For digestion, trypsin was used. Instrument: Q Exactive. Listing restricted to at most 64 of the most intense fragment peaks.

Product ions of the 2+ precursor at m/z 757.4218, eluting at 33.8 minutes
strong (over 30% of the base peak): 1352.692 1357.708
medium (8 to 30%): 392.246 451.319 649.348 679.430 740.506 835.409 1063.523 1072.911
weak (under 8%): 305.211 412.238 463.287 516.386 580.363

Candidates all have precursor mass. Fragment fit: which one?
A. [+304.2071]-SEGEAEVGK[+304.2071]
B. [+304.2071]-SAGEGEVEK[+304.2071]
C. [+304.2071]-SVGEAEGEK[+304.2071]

Select B ([+304.2071]-SAGEGEVEK[+304.2071]). For the b and y ions, the match counts are 3 for A, 8 for B and 4 for C.

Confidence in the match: 99%
Annotation: y1 (451.319); y2 (580.363); y3 (679.430); b1 (392.246); b2 (463.287); b4 (649.348); b6 (835.409); b8 (1063.523)